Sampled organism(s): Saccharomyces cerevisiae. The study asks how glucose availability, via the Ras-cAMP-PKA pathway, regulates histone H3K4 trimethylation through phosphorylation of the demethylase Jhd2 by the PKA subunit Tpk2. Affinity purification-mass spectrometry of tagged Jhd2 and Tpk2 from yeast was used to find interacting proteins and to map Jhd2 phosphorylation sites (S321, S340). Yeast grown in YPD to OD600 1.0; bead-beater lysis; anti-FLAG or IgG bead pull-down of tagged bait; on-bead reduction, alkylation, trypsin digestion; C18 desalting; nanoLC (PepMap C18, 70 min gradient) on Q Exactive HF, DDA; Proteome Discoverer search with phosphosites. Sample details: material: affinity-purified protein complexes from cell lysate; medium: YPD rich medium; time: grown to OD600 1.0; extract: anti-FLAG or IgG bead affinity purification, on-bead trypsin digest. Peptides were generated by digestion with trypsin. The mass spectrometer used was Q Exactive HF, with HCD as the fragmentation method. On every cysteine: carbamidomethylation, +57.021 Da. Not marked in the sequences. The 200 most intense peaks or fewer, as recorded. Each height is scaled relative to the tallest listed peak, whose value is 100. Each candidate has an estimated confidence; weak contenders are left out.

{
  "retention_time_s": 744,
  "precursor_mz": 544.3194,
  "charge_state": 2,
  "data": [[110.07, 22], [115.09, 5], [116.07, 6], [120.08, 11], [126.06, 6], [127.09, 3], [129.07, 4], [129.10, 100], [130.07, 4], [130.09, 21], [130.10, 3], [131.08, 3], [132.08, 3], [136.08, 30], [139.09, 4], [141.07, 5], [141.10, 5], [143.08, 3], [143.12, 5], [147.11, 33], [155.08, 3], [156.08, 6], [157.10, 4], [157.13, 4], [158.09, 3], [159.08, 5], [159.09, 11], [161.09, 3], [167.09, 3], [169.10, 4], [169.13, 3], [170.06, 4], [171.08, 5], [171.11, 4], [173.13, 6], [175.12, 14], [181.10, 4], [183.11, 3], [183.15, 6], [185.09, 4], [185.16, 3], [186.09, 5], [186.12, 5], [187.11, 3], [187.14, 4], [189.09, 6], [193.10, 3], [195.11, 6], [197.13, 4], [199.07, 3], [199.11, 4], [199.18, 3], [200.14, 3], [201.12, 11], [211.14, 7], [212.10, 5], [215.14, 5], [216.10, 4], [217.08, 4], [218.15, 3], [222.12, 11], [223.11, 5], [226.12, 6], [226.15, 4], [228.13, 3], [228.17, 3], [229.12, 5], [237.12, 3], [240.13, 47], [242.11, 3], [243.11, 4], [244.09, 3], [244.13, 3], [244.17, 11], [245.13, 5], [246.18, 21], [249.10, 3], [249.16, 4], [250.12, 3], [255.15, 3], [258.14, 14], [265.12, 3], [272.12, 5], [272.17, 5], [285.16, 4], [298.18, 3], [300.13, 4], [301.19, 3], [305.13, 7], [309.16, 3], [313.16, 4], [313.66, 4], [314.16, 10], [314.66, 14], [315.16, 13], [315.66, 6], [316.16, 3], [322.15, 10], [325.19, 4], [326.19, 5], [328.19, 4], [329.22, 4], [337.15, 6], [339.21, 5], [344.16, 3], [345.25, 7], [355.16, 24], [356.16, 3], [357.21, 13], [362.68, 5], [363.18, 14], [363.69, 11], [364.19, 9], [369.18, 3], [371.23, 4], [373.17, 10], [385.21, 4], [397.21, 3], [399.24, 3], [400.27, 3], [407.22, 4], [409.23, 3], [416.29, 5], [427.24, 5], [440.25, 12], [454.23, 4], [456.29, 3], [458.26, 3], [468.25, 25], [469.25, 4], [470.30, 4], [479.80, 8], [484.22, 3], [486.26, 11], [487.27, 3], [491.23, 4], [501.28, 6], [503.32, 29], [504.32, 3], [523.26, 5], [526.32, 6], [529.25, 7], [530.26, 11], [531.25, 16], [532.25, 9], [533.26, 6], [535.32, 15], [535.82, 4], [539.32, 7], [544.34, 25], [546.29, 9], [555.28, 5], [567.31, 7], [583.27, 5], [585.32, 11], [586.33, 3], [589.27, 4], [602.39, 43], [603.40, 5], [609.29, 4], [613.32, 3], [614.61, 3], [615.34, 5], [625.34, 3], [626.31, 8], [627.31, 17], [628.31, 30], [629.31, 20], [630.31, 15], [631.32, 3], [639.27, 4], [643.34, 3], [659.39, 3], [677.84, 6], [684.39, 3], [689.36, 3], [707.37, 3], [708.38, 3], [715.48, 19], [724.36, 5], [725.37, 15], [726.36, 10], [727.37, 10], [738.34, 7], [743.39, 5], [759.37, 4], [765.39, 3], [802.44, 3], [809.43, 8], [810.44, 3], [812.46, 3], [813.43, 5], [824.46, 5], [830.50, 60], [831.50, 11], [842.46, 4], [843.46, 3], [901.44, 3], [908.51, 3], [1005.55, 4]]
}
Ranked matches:
1) EKDIVSAVVK: very high
Modifications: none
Formula: C48H86N12O16
Calculated monoisotopic mass: 1086.6285 Da
Precursor mass error: -3.9 ppm
Share of listed intensity explained: 36%
Backbone bonds with an ion: 8 of 9
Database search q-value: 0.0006
Taxon: Saccharomyces cerevisiae
Neutral mass: 1086.624 Da
Order not shown by the fragments: S6-A7
Marked peaks:
| m/z | ion |
|---|---|
| 147.11 | y1 |
| 246.18 | y2 |
| 345.25 | y3 |
| 503.32 | y5 |
| 602.39 | y6 |
| 830.50 | y8 |
| 479.80 | y9++ |
| 258.14 | b2 |
| 373.17 | b3 |
| 486.26 | b4 |
| 585.32 | b5 |
| 743.39 | b7 |
| 842.46 | b8 |
| 129.10 | y1-H2O |
| 130.09 | y1-NH3 |
| 228.17 | y2-H2O |
| 240.13 | b2-H2O |
| 355.16 | b3-H2O |
| 468.25 | b4-H2O |
| 567.31 | b5-H2O |
| 726.36 | b7-NH3 |
| 824.46 | b8-H2O |
| 458.26 | a4 |
| 535.32 | precursor-H2O++ |
| 328.19 | internal-DIV |
| 357.21 | internal-KDI |
| 371.23 | internal-IVSA |
| 130.10 | y1-H2O iso1 |
| 469.25 | b4-H2O iso1 |
| 504.32 | y5 iso1 |
| 535.82 | precursor-H2O++ iso1 |
| 586.33 | b5 iso1 |
| 603.40 | y6 iso1 |
| 831.50 | y8 iso1 |